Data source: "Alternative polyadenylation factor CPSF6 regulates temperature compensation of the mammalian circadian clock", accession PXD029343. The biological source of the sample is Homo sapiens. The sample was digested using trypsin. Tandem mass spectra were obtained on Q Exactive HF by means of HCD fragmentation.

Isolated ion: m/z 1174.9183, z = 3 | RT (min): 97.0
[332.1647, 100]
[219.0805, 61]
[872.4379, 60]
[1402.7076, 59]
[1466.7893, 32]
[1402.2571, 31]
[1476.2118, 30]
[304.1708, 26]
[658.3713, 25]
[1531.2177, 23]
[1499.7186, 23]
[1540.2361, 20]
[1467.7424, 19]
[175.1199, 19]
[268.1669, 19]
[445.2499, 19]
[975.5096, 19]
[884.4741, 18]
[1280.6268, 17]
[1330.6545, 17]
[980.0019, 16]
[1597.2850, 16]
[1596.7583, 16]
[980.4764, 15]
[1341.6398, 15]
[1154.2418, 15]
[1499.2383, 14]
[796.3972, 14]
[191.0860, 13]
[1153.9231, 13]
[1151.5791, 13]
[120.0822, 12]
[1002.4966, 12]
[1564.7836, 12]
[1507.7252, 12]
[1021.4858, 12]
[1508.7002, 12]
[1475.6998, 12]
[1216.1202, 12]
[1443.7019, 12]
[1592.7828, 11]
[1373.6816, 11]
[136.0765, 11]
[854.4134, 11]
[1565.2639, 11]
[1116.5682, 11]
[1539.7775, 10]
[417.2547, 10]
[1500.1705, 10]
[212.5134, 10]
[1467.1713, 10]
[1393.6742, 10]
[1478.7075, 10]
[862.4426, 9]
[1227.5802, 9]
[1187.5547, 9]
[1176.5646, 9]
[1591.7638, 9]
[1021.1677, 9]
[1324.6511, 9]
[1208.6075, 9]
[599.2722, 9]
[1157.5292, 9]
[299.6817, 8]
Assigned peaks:
- 332.1647: b3+
- 219.0805: b2+
- 1476.2118: y26++ isotope
- 304.1708: a3+
- 1531.2177: y27-NH3++
- 175.1199: y1+
- 268.1669: b3-CH4SO+
- 445.2499: b4+
- 975.5096: y8+
- 1280.6268: y22++
- 1341.6398: y11+
- 796.3972: y13++
- 191.0860: a2+
- 1151.5791: y20++
- 1002.4966: y17++
- 1475.6998: y26++
- 1216.1202: y21++
- 1373.6816: y24++
- 417.2547: a4+
- 1393.6742: y25-NH3++
- 1478.7075: y12+
- 862.4426: y7+
- 1227.5802: y10+
- 1591.7638: y13+
- 1208.6075: b22-NH3++
First choice: M(+15.99)ALIQM(+15.99)GSVEEAVQALIDLHNHDLGENHHLR
Reliability: confident, 99%
Mods: oxidation on M1 and oxidation on M6
Monoisotopic mass: 3521.7144 Da
Bond coverage: 16 of 30
Source protein: Polypyrimidine tract-binding protein 1 (PTBP1, P26599)
Position in protein: 519-549
Residues whose order the peaks leave open: M1-A2, M6-G7, S8-V9, A12-Q14, A15-D18, H22-D23, G25-L30